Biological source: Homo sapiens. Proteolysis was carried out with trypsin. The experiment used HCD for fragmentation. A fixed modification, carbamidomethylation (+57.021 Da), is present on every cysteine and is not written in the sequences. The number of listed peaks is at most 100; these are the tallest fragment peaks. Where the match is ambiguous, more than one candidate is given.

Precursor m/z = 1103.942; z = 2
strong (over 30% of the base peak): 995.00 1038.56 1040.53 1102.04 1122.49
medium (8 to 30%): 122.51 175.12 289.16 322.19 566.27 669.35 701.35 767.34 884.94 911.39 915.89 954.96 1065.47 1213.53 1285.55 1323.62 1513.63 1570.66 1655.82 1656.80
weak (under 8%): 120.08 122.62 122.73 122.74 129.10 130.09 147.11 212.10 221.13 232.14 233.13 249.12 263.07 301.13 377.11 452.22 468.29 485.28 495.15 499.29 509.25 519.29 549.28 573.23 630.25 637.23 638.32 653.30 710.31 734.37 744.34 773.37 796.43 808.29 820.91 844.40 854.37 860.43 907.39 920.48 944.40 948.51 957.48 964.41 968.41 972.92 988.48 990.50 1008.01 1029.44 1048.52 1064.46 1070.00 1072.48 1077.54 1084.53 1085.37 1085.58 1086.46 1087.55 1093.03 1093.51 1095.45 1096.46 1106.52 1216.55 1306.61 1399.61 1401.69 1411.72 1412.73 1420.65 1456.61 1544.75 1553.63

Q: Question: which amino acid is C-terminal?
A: Arginine, i.e. R.

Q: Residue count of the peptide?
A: Residues: 25.

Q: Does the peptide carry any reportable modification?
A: Yes. To be listed: deamidation on N1 and oxidation on M2.

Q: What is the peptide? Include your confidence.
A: N(deam)M(ox)GGPYGGGNYGPGGSGGSGGYGGR
ID confidence: very high, 99%
Runners-up: none in contention

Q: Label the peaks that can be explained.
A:
175.12: y1
232.14: y2
289.16: y3
452.22: y4
509.25: y5
566.27: y6
653.30: y7
710.31: y8
767.34: y9
854.37: y10
911.39: y11
968.41: y12
1065.47: y13
1122.49: y14
1285.55: y15
1399.61: y16
1456.61: y17
1513.63: y18
1570.66: y19
915.89: y21++
944.40: y22++
972.92: y23++
263.07: b2
377.11: b4
637.23: b6
808.29: b9
1553.63: y19-NH3
907.39: y21-NH3++
964.41: y23-NH3++
573.23: b6-CH4SO
212.10: internal GGP

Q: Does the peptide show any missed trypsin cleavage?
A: Missed sites: 0.